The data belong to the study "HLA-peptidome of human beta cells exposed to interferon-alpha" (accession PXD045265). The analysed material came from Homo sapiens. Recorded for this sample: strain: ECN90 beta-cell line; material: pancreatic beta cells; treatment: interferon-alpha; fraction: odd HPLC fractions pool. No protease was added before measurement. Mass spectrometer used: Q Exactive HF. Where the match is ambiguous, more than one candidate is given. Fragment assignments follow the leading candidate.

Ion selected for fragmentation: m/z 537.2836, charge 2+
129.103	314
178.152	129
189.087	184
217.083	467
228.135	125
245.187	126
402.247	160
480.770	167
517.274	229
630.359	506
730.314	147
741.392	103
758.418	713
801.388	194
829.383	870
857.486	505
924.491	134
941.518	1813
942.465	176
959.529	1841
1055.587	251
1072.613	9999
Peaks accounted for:
* 402.247 = y3
* 517.274 = y4
* 630.359 = y5
* 758.418 = y6
* 857.486 = y7
* 217.083 = b2
* 942.465 = b8
* 741.392 = y6-NH3
* 189.087 = a2
Proposed sequence: SEVQLDNRL
Match probability: 99%
Modified residues: none | Monoisotopic mass: 1072.5513 Da | Precursor mass error: +1.3 ppm | Intensity explained: 16% | Bonds covered: 6 of 8 | Source protein: Sex-determining region Y protein (SRY, Q05066) | Residues: 155-163 | Measured neutral mass: 1072.553 Da | Stretches of unproven order: S1-E2, N7-R8